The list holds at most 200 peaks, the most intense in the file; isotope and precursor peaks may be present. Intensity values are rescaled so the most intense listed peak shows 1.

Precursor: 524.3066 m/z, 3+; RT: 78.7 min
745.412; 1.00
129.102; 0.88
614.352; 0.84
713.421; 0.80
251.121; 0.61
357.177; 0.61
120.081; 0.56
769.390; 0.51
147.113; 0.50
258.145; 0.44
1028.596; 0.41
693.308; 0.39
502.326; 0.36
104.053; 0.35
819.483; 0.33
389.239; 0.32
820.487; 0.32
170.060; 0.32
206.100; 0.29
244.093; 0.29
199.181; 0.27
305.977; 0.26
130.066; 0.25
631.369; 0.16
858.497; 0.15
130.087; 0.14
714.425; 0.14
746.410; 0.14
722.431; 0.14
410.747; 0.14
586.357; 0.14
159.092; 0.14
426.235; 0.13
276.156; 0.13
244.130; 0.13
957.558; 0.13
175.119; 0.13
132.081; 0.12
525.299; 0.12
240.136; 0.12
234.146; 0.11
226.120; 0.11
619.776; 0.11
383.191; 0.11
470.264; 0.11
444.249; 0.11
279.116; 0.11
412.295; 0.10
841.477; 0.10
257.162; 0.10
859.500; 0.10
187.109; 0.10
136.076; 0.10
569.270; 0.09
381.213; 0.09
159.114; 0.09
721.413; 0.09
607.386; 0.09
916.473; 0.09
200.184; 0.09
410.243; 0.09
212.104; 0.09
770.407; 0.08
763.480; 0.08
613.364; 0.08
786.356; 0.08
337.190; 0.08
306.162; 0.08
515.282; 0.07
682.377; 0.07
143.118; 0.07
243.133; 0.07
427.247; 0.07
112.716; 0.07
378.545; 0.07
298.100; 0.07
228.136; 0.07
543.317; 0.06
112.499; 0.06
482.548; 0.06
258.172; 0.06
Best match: VSDKLAVINELLEK
Certainty: confident, 99%
PTMs: none; Molecular formula: C70H123N17O23; Monoisotopic mass: 1569.8978 Da; Error: +0.1 ppm; Share of listed intensity explained: 50%; Cleavages seen: 10 of 13; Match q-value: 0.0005; From protein: Phosphoglycerate kinase (pgk, Q181T8); Species: Clostridioides difficile; Order not fixed by the main ion series: V1-S2, D3-L5
Ions assigned: 129.102 -> y1-H2O, 130.066 -> y2-NH3++, 130.087 -> y1-NH3, 147.113 -> y1, 159.114 -> a2, 187.109 -> b2, 258.145 -> y2-H2O, 276.156 -> y2, 357.177 -> internal-INE, 389.239 -> y3, 412.295 -> internal-KLAV, 444.249 -> internal-SDKL, 470.264 -> internal-INEL, 502.326 -> y4, 543.317 -> b5, 586.357 -> a6, 613.364 -> y5-H2O, 614.352 -> b6, 631.369 -> y5, 713.421 -> b7, 714.425 -> b7 13C, 745.412 -> y6, 746.410 -> y6 13C, 841.477 -> y7-NH3, 858.497 -> y7, 859.500 -> y7 13C, 957.558 -> y8, 1028.596 -> y9

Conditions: Sample source (organism): Clostridioides difficile 630. Recorded for this sample: strain: 630; material: spores; extract: total spore proteins, urea 8 M. enzyme=trypsin. The spectra come from Q Exactive HF, and fragmentation was by HCD.